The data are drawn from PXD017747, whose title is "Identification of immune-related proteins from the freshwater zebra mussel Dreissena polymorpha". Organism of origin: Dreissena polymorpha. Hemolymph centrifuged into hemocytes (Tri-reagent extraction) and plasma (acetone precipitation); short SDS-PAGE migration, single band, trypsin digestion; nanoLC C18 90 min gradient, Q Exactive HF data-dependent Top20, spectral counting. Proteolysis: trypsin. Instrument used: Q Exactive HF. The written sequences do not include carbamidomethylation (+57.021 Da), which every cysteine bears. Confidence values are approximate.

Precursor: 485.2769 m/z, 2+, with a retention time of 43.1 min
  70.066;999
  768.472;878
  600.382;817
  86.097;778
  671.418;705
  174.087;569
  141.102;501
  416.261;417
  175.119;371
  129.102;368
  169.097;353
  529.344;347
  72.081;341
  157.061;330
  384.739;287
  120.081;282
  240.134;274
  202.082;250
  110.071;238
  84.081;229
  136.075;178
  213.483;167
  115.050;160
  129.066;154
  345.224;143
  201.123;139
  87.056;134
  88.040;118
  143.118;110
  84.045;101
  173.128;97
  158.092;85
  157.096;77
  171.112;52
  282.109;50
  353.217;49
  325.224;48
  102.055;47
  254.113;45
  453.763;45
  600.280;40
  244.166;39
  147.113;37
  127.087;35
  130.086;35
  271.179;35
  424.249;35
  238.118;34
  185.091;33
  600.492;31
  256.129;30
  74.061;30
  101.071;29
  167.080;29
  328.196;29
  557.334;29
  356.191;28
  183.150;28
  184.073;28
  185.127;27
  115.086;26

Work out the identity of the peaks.
175.12 → y1
345.22 → y3
416.26 → y4
529.34 → y5
600.38 → y6
671.42 → y7
768.47 → y8
384.74 → y8++
202.08 → b2
158.09 → y1-NH3
271.18 → y2-NH3
328.20 → y3-NH3
184.07 → b2-H2O
282.11 → b3-NH3
87.06 → a1
174.09 → a2
101.07 → internal-AG-CO
129.07 → internal-AG
141.10 → internal-PA-CO
143.12 → internal-GL-CO
157.10 → internal-SP-CO
167.08 → internal-SP-H2O
169.10 → internal-PA
171.11 → internal-GL
185.09 → internal-SP
185.13 → internal-AL
238.12 → internal-SPA-H2O
240.13 → internal-PAA
256.13 → internal-SPA
353.22 → internal-PAAL
70.07 → immonium P
86.10 → immonium L/I

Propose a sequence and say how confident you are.
NSPAALAGLR - almost certain